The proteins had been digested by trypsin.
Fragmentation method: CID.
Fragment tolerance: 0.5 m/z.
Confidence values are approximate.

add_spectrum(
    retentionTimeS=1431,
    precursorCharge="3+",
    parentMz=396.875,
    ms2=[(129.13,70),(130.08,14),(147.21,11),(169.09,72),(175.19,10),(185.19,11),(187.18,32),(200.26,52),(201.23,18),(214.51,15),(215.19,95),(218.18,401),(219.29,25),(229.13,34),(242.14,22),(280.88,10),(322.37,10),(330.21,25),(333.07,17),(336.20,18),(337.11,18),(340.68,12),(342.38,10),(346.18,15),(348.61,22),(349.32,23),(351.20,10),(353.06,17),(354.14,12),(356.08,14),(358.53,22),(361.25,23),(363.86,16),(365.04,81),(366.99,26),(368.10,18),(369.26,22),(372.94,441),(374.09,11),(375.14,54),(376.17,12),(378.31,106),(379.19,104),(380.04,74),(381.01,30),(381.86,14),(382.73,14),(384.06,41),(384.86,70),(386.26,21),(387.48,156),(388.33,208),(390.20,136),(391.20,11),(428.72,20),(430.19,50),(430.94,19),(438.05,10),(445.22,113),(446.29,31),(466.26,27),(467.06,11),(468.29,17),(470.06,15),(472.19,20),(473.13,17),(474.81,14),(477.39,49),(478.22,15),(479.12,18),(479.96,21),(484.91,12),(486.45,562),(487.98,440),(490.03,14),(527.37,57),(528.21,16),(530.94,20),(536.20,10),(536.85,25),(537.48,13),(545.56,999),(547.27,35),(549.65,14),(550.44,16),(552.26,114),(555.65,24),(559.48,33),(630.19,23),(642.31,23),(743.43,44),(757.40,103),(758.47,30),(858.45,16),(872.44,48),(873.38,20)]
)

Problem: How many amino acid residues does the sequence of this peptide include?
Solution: It contains 11 residues.

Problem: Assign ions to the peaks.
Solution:
218.18	y2
559.48	y5
372.94	y7++
487.98	y9++
545.56	y10++
215.19	b2
330.21	b3
445.22	b4
630.19	b6
743.43	b7
486.45	b9++
129.13	y1-H2O
187.18	a2

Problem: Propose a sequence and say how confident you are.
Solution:
1) VDDDGKIIDAK (0.99)

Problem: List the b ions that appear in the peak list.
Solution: b2, b3, b4, b6, b7 and b9.

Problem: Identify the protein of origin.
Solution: Iron-sulfur cluster assembly enzyme ISCU (CGI_10021872, K1R4F0), residues 70 to 80 (other genes whose proteins hold it: 2).

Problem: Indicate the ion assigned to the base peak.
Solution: Ion y10++ is the peak at m/z 545.56: the last 10 residues (DDDGKIIDAK), charge 2+.